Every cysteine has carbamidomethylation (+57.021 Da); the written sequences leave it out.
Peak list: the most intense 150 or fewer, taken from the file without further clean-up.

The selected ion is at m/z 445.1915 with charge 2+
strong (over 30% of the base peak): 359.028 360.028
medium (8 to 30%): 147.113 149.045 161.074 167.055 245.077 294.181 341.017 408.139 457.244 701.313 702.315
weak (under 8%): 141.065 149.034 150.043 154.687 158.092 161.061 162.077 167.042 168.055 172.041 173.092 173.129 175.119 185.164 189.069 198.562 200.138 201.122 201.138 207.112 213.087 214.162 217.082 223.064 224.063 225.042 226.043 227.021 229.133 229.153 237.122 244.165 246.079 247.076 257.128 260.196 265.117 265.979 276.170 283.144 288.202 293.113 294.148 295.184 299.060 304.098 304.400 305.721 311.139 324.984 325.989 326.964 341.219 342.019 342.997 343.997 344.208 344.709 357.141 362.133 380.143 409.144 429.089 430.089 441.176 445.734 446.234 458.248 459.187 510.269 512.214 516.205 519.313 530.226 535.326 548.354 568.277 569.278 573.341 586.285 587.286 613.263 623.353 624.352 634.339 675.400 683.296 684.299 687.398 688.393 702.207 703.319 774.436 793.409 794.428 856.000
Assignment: GMDEYFK
Match confidence: confident, 99%
Other possibilities: none
Modifications: none; Molecular formula: C40H56N8O13S; Calculated monoisotopic mass: 888.3688 Da; Error: -0.3 ppm; Intensity explained: 28%; Backbone bonds with an ion: 5 of 6; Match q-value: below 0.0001; Residues whose order the peaks leave open: G1-M2
Assignments: y1+ 147.113 | a2+ 161.074 | a2+ M+1 162.077 | b2+ 189.069 | y2-H2O+ 276.170 | y2+ 294.181 | y2+ M+1 295.184 | b3+ 304.098 | int. DEY 408.139 | int. DEY M+1 409.144 | y3+ 457.244 | y3+ M+1 458.248 | y4-H2O+ 568.277 | y4+ 586.285 | y4+ M+1 587.286 | y5-H2O+ 683.296 | y5-H2O+ M+1 684.299 | y5+ 701.313 | y5+ M+1 702.315 | y5+ M+2 703.319

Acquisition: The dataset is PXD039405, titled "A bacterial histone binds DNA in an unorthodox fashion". The sample: organism: Bdellovibrio bacteriovorus; material: cells; extract: whole cell extract; method: Q Exactive, HCD, 120 min gradient. The digest was prepared with trypsin. Fragmentation: HCD.